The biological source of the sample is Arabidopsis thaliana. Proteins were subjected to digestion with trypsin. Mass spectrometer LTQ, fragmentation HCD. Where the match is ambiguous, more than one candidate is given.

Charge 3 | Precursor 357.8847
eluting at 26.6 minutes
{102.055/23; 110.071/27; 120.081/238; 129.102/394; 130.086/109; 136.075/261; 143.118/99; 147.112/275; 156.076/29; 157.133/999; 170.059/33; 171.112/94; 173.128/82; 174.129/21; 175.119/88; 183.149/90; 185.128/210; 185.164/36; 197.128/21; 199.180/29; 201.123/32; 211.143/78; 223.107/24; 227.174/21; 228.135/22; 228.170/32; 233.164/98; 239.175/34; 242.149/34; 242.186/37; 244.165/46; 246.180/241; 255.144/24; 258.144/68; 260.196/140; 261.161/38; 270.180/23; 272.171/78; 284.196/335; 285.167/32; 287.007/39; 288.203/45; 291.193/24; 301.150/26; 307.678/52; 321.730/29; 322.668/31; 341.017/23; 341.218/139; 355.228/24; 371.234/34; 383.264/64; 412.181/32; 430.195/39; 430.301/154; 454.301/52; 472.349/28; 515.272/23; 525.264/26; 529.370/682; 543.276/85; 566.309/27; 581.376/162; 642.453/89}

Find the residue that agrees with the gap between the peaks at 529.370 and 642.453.
Delta = 113.083; match: leucine or isoleucine (L/I) (residue mass 113.084).

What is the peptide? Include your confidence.
#1 GDKELVGILK, probability 0.99

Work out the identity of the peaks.
102.055	imm. E
129.102	y1-H2O
130.086	y1-NH3
147.112	y1
242.186	y2-H2O
260.196	y2
270.180	int. LVG
284.196	int. GIL
301.150	b3
321.730	y6^2
383.264	int. LVGI
412.181	b4-H2O
430.195	b4
430.301	y4
525.264	b5-H2O
529.370	y5
543.276	b5
642.453	y6

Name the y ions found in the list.
y1, y2, y4, y5 and y6.

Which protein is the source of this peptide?
Sm-like protein LSM5 (LSM5, Q9FKB0), residues 28 to 37.

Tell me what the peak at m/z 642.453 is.
m/z: 642.453 | Ion: y6 | Description: the last 6 residues (LVGILK), charge 1+

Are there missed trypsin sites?
Yes, 1: after K3.